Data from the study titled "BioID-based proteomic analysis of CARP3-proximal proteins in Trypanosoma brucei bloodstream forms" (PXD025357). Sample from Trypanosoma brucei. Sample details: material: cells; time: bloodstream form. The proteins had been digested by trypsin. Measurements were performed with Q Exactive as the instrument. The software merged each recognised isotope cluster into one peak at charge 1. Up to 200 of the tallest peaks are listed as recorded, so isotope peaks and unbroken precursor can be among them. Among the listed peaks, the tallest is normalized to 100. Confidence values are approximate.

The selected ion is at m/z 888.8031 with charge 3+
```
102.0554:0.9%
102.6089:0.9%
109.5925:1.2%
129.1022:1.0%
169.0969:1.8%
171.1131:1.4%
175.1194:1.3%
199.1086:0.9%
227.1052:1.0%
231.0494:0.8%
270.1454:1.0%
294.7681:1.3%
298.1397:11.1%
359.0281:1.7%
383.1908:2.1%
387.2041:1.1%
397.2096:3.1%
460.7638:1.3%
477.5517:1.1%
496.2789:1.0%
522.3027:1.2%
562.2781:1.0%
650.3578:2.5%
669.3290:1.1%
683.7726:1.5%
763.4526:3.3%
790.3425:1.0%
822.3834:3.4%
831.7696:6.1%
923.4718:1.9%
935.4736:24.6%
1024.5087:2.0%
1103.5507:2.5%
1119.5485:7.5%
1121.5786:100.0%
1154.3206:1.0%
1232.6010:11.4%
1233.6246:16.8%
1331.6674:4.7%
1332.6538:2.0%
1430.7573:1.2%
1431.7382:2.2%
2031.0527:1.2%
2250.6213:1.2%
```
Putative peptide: GPPYFM(ox)LLPAEVVIPTC(cam)LQVFTR
Probability: 0.99
Modified residues: oxidation on M6 and carbamidomethylation on C17
Precursor error: +0.7 ppm
Bonds covered: 13 of 22
Protein: GRAM domain-containing protein (Tb09.160.5200, Q38EN1)
Position in protein: 219-241
Peak labels: y1 +R (175.1194), y4 +VFT (522.3027), y5 +Q (650.3578), y6 +L (763.4526), y7 +C(cam) (923.4718), y8 +T (1024.5087), y9 +P (1121.5786), b7 (822.3834), b8 +L (935.4736), b10 +PA (1103.5507), b11 +E (1232.6010), b12 +V (1331.6674), b13 +V (1430.7573), internal PA (169.0969), internal PT-CO (171.1131), internal PT (199.1086), internal PAE (298.1397), internal PAEV (397.2096), internal PAEVV (496.2789), E immonium (102.0554)